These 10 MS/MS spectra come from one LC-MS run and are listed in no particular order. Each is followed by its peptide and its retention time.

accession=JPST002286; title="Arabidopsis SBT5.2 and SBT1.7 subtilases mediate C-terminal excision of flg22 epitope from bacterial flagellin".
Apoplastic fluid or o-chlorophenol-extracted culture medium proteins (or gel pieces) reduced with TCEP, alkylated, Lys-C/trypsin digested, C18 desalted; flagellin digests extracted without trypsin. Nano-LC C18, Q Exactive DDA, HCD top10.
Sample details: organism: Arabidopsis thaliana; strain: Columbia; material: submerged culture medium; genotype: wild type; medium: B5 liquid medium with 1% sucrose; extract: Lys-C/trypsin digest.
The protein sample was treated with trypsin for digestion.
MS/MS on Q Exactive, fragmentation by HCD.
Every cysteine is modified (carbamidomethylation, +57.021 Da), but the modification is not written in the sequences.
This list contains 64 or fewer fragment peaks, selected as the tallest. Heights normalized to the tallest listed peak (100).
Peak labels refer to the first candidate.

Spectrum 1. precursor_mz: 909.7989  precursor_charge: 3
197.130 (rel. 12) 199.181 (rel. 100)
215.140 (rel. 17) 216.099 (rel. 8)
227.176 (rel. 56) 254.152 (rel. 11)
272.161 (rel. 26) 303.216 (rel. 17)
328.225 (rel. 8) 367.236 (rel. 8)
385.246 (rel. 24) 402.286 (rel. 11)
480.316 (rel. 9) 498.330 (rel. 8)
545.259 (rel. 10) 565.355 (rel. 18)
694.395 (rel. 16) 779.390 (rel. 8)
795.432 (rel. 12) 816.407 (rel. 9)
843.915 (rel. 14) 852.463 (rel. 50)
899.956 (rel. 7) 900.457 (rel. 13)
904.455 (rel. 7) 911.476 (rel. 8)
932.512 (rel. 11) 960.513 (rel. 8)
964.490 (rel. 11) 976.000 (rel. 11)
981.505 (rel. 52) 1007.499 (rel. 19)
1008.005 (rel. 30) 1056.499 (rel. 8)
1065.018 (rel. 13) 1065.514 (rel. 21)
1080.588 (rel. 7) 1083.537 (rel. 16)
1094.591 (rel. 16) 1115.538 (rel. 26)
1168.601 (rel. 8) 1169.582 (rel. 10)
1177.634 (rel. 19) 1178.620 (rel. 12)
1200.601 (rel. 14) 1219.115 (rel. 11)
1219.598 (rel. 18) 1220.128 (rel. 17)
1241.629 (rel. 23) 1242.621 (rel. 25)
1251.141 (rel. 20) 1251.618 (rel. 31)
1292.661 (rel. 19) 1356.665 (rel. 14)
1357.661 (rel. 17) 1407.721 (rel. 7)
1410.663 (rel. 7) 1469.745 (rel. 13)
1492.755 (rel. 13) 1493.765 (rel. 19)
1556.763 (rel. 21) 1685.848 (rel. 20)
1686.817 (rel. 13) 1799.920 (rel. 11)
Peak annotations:
199.181 → a2
227.176 → b2
981.505 → y8
852.463 → y7
1008.005 → y17 2+ isotope
1115.538 → y19 2+
272.161 → LTG internal
1242.621 → y22-NH3 2+
385.246 → b4
1241.629 → y10
1556.763 → y13
1065.514 → y18 2+ isotope
1007.499 → y17 2+
1177.634 → y10-CH4SO
1292.661 → y11-CH4SO
565.355 → y4
1357.661 → y11 isotope
215.140 → LT internal
303.216 → y2
694.395 → y5
1083.537 → y19-CH4SO 2+
1094.591 → y9
1200.601 → y21 2+
1356.665 → y11
900.457 → y15 2+ isotope
1065.018 → y18 2+
1469.745 → y12
197.130 → LT-H2O internal
795.432 → y6
964.490 → y8-NH3
402.286 → y3
254.152 → LTG-H2O internal
480.316 → b5-H2O
328.225 → b3
216.099 → SQ internal
498.330 → b5
367.236 → b4-H2O
911.476 → b9-H2O
1056.499 → y18-NH3 2+
899.956 → y15 2+
Best match: ILTGLTDSQLESLDM[+15.9949]IEGTEYVRK
Conf.: confident
RT: 63.7 min

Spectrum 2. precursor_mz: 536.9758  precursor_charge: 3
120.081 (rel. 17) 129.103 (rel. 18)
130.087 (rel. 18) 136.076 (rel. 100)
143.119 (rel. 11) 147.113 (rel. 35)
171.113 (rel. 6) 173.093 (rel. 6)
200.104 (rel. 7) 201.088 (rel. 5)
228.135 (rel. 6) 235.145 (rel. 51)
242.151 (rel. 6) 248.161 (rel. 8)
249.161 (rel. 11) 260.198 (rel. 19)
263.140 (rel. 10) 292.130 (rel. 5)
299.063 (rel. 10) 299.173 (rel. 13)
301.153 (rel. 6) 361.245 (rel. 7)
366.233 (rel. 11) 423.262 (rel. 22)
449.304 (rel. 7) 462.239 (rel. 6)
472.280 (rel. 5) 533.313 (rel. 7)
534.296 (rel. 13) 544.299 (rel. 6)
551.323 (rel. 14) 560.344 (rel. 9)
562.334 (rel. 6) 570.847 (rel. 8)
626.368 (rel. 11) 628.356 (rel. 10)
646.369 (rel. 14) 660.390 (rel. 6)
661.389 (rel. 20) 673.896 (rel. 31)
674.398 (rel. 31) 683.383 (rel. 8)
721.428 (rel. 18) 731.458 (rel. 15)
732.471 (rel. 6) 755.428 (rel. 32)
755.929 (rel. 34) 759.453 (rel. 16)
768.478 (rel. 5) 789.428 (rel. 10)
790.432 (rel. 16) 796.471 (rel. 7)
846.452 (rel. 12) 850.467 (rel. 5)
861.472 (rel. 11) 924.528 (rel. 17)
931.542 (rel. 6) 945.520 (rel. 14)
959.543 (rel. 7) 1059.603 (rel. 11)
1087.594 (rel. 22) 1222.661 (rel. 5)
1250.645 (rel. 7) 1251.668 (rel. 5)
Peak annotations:
136.076 → Imm-Y
235.145 → a2
147.113 → y1
755.929 → y13 2+ isotope
755.428 → y13 2+
673.896 → y12 2+
674.398 → y12 2+ isotope
423.262 → y3
260.198 → y2
129.103 → y1-H2O
721.428 → y6
130.087 → y1-NH3
759.453 → b7
731.458 → a7
551.323 → y4
945.520 → b9
646.369 → b6
534.296 → y4-NH3
299.173 → GIQ internal
143.119 → GL-CO internal
263.140 → b2
628.356 → b6-H2O
533.313 → y4-H2O
462.239 → GIQY internal
242.151 → IQ internal
171.113 → GL internal
228.135 → GGL internal
850.467 → y7
292.130 → QY internal
Best match: VYIRGGLEGIQYIK
Conf.: confident
RT: 43.6 min

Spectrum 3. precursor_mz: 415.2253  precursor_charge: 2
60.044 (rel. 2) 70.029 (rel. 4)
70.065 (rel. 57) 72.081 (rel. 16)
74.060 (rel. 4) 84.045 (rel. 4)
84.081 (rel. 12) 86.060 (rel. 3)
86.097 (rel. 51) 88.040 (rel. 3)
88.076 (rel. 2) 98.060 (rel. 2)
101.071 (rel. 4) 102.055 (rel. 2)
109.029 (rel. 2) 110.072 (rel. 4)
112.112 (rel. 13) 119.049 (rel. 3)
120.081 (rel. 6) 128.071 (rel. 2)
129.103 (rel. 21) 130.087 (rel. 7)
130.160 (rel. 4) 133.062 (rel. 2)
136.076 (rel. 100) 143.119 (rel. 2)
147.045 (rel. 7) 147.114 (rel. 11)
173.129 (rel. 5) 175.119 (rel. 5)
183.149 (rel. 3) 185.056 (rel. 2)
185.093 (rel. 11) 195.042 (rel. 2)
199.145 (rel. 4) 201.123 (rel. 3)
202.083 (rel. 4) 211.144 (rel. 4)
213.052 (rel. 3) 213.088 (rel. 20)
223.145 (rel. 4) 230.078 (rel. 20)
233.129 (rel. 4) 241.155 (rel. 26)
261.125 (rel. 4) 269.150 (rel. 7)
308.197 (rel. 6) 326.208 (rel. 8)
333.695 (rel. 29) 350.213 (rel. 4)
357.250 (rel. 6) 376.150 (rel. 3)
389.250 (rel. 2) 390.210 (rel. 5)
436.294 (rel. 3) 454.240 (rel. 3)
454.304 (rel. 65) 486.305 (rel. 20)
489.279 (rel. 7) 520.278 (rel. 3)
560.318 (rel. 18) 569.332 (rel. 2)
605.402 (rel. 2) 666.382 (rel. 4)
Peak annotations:
136.076 → Imm-Y
454.304 → y4
70.065 → Imm-P
86.097 → Imm-L/I
333.695 → y6 2+
129.103 → y1-H2O
213.088 → PD internal
84.081 → Imm-K-NH3
147.114 → y1
185.093 → PD-CO internal
130.087 → y1-NH3
308.197 → PPL internal
357.250 → y3
233.129 → a2
261.125 → b2
211.144 → PL internal
666.382 → y6
376.150 → b3
88.040 → Imm-D
436.294 → y4-H2O
520.278 → PDPPL internal
183.149 → PL-CO internal
569.332 → y5
Best match: YPDPPLK
Conf.: confident
RT: 24.7 min

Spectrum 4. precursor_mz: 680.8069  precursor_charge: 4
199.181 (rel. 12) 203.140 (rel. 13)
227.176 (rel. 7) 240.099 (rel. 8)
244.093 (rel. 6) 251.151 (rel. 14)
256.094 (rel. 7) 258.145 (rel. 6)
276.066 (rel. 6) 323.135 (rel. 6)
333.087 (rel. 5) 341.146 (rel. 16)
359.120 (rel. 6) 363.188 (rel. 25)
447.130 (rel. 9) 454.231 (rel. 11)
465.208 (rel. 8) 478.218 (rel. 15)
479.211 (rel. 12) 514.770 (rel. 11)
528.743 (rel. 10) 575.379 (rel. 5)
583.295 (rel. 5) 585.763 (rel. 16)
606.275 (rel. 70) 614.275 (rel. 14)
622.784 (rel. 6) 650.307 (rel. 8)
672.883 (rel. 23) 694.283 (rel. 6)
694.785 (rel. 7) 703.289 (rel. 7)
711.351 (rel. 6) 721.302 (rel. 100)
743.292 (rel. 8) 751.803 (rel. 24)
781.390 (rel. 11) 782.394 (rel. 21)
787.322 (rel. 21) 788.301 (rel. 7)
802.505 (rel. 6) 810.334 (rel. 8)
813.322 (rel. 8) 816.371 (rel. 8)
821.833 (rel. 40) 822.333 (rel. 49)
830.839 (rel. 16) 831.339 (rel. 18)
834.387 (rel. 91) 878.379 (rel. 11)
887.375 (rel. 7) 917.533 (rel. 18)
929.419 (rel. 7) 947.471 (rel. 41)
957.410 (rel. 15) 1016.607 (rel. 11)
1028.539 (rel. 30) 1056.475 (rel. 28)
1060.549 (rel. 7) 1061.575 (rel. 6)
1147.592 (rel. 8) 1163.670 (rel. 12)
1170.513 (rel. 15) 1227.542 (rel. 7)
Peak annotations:
721.302 → y7
834.387 → y8
606.275 → y6
822.333 → b14-H2O 2+ isotope
947.471 → y9
821.833 → b14-H2O 2+
1056.475 → b8
363.188 → y3
751.803 → b12 2+
787.322 → b13 2+
831.339 → b14 2+ isotope
830.839 → b14 2+
585.763 → b9 2+
957.410 → b7
1170.513 → b9
478.218 → y4
251.151 → b2
614.275 → b10 2+
199.181 → LL-CO internal
479.211 → b7 2+
878.379 → b15-H2O 2+
528.743 → b8 2+
447.130 → NGCD internal
1147.592 → y11
743.292 → b12-NH3 2+
650.307 → b5
816.371 → y8-H2O
810.334 → b6
694.785 → b11 2+ isotope
703.289 → y7-H2O
227.176 → LL internal
887.375 → b15 2+
1060.549 → y10
1227.542 → b10
694.283 → b11 2+
359.120 → DGAD internal
276.066 → DC internal
244.093 → DGA internal
258.145 → y2-H2O
333.087 → GCD internal
Best match: LHFHDCFVNGCDASLLLDGADSEK
Conf.: confident
RT: 58.2 min

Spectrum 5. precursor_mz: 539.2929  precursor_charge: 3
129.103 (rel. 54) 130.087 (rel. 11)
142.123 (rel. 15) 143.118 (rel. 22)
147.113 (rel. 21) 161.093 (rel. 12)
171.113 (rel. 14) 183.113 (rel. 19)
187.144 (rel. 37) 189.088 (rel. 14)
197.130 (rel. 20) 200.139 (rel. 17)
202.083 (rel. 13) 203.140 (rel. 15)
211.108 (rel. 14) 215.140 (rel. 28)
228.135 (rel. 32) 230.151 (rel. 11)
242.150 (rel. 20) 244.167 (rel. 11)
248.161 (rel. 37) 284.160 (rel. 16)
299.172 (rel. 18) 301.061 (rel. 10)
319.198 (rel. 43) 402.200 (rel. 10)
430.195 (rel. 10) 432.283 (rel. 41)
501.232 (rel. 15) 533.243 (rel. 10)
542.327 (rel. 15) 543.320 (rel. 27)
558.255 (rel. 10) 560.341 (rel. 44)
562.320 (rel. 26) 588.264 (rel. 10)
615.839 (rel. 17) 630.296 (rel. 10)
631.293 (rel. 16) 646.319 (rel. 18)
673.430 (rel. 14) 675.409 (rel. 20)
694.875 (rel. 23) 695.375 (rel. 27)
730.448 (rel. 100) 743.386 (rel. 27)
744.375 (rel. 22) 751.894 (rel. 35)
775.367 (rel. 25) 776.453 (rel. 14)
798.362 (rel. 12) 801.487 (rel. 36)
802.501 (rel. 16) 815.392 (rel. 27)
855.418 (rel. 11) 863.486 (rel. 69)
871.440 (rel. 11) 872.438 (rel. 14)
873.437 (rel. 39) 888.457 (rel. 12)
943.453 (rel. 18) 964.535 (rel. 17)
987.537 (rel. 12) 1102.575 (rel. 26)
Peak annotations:
730.448 → y7
129.103 → y1-H2O
560.341 → y5
319.198 → y3
432.283 → y4
248.161 → y2
801.487 → y8
751.894 → y15 2+
228.135 → b2
815.392 → b8
743.386 → y15-NH3 2+
543.320 → y5-NH3
695.375 → y14 2+ isotope
1102.575 → y11
694.875 → y14 2+
143.118 → GL-CO internal
147.113 → y1
242.150 → LQ internal
299.172 → GLQ internal
943.453 → b10
200.139 → a2
615.839 → y12 2+
542.327 → y5-H2O
211.108 → b2-NH3
673.430 → y6
171.113 → GL internal
202.083 → NS internal
798.362 → b8-NH3
230.151 → y2-H2O
130.087 → y1-NH3
402.200 → SAKD internal
430.195 → AKDD internal
Best match: INSAKDDAAGLQIATK
Conf.: confident
RT: 27.8 min

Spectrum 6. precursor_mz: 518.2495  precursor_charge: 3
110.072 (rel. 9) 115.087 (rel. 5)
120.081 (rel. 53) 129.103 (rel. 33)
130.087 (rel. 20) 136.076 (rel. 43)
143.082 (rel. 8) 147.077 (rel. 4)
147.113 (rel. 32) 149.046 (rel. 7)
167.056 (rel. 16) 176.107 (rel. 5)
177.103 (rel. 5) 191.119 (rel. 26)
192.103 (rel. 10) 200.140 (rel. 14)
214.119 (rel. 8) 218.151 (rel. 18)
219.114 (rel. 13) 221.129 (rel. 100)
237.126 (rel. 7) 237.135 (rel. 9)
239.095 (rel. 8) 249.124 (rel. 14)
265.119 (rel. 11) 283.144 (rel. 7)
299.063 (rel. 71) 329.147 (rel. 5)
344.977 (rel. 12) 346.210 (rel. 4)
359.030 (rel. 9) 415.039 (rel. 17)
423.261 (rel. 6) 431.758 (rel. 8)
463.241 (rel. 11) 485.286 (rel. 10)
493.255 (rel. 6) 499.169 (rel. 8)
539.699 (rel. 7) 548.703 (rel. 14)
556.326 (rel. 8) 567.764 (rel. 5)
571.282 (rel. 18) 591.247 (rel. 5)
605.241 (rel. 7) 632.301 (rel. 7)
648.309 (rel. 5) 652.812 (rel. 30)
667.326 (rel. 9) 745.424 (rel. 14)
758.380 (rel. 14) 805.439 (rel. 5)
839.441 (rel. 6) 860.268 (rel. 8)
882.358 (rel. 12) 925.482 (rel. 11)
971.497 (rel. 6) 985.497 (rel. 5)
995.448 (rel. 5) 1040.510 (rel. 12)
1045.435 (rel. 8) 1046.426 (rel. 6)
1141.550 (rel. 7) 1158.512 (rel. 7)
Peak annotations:
221.129 → a2
120.081 → Imm-F
136.076 → Imm-Y
129.103 → y1-H2O
147.113 → y1
652.812 → y11 2+
130.087 → y1-NH3
571.282 → y10 2+
249.124 → b2
1040.510 → y9
925.482 → y8
265.119 → YT internal
463.241 → y8 2+
237.126 → YT-CO internal
1141.550 → y10
423.261 → y3
Best match: TFYTDSSGRDYIK
Conf.: confident
RT: 31.7 min

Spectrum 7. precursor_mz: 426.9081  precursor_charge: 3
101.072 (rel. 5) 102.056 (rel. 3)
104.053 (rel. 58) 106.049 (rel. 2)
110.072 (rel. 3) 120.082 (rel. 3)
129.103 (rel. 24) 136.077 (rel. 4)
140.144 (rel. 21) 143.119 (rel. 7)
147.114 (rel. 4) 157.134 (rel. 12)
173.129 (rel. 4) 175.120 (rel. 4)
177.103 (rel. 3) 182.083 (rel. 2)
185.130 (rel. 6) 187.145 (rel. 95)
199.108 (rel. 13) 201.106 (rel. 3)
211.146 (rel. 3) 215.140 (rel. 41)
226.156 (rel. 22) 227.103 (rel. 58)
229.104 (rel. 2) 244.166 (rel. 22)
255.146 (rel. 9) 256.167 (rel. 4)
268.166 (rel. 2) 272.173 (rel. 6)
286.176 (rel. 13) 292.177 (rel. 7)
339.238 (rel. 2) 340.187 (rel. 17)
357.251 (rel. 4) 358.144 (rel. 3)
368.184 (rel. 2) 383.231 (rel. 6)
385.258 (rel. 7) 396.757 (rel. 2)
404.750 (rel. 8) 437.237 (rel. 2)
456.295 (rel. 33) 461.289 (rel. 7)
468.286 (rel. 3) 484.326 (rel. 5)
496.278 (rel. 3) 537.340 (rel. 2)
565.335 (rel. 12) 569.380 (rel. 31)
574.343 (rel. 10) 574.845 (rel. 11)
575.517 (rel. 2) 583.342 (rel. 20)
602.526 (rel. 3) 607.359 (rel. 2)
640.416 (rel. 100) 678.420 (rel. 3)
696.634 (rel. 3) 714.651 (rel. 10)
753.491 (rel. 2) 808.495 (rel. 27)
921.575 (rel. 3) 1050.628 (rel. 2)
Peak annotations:
104.053 → Imm-M
808.495 → y7
129.103 → y1-H2O
226.156 → y2-H2O
244.166 → y2
583.342 → y5
340.187 → PEI internal
565.335 → y5-H2O
574.845 → y10 2+ isotope
574.343 → y10 2+
404.750 → y7 2+
461.289 → y8 2+
292.177 → y5 2+
383.231 → y10 3+
147.114 → y1
357.251 → y3
921.575 → y8
468.286 → y4-H2O
201.106 → a2
102.056 → Imm-E
358.144 → b3
437.237 → PEIP internal
229.104 → b2
1050.628 → y9
339.238 → y3-H2O
Best match: MPEIPKPELPK
Conf.: confident
Probably mixed in: TLALALPR/2 at m/z 427.78, with y1 175.120, b2 215.140, y2 272.173, b3 286.176, y3 385.258, y4 456.295, y5 569.380, y6 640.416
RT: 39.9 min

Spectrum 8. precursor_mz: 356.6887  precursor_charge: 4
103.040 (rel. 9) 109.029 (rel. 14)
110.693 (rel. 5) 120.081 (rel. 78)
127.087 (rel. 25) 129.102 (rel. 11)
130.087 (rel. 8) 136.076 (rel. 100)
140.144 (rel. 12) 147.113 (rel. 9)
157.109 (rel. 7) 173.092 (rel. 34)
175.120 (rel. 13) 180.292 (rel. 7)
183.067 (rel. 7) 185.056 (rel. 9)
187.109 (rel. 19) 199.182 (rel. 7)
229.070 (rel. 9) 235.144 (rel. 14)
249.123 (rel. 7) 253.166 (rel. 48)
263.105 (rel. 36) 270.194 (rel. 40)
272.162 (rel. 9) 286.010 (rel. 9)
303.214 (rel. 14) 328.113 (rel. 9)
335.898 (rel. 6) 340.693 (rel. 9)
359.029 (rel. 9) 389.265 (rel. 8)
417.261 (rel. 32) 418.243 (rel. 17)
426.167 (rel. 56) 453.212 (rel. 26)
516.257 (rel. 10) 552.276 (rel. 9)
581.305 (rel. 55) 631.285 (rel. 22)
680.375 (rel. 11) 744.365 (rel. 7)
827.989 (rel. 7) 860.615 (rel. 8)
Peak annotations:
136.076 → Imm-Y
120.081 → Imm-F
581.305 → y4
253.166 → b2-NH3
270.194 → b2
417.261 → b3
127.087 → b2-NH3 2+
418.243 → y3
303.214 → y2
680.375 → y5
129.102 → y1-H2O
516.257 → RFPD internal
328.113 → PDD internal
147.113 → y1
340.693 → y5 2+
389.265 → a3
130.087 → y1-NH3
744.365 → b6
Best match: IRFPDDVYDRK
Conf.: confident
RT: 33.4 min

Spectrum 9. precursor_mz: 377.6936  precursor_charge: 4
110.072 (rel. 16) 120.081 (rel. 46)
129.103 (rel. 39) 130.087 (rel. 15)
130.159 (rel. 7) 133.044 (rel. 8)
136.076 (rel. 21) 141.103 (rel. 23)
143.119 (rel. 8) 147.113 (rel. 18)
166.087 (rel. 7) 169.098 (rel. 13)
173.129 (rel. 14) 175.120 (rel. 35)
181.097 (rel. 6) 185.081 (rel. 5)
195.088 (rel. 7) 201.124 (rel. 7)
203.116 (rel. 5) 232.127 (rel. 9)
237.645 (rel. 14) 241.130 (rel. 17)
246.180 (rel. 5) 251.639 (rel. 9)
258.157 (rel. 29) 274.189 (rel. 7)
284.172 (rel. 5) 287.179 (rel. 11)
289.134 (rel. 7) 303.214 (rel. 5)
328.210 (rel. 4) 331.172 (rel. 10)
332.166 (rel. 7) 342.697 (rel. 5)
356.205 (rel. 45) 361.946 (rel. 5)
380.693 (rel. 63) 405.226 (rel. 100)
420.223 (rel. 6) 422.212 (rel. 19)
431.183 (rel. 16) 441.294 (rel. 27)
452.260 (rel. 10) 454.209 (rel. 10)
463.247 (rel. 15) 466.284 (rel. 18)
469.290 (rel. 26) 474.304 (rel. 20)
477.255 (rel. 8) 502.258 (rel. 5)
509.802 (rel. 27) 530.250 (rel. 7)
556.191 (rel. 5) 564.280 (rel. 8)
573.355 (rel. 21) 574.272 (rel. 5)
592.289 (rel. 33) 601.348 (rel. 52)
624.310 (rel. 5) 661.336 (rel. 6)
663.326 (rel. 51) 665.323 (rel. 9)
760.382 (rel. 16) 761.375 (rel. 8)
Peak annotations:
405.226 → b3
380.693 → y6 2+
601.348 → b5
663.326 → y5
120.081 → Imm-F
175.120 → y1
592.289 → y4
258.157 → b2
141.103 → PA-CO internal
573.355 → a5
422.212 → y7-CH4SO 2+
241.130 → b2-NH3
760.382 → y6
463.247 → y3
169.098 → PA internal
454.209 → y7 2+
232.127 → y3 2+
133.044 → Imm-C(cam)
332.166 → y5 2+
289.134 → CK internal
203.116 → b3 2+
303.214 → y2
574.272 → y4-H2O
Best match: TRFPVM[+15.9949]PAECKR
Conf.: confident
RT: 18.6 min

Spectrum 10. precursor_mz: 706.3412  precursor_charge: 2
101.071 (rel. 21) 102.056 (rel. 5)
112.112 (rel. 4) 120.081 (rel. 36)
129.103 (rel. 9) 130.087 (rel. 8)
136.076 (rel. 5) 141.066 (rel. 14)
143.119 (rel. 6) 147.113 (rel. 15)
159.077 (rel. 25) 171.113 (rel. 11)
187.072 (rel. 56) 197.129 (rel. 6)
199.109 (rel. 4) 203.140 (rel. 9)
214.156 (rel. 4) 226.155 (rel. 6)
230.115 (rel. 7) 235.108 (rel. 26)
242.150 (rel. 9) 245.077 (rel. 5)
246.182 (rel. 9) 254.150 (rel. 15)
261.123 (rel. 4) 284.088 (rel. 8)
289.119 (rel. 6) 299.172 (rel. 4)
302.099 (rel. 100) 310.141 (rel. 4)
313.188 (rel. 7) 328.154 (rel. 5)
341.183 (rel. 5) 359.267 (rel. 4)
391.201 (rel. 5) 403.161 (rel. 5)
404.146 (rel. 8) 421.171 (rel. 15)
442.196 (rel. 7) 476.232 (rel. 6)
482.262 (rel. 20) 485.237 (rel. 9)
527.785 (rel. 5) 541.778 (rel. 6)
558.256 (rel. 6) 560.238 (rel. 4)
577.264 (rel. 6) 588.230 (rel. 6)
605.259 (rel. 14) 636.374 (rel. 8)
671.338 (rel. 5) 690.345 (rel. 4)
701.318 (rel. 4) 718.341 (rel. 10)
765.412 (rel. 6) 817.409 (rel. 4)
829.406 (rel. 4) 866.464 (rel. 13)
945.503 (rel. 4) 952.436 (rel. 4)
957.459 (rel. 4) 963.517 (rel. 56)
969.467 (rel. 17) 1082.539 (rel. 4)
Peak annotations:
302.099 → b3
187.072 → b2
963.517 → y8
120.081 → Imm-F
159.077 → a2
482.262 → y8 2+
147.113 → y1
605.259 → PTENY internal
866.464 → y7
171.113 → PT-CO internal
718.341 → PTENYI internal
246.182 → y2
129.103 → y1-H2O
284.088 → b3-H2O
130.087 → y1-NH3
636.374 → y5
442.196 → PTEN internal
765.412 → y6
245.077 → ED internal
391.201 → NYI internal
102.056 → Imm-E
136.076 → Imm-Y
359.267 → y3
199.109 → PT internal
945.503 → y8-H2O
Best match: GEDFPTENYIVK
Conf.: confident
RT: 43.7 min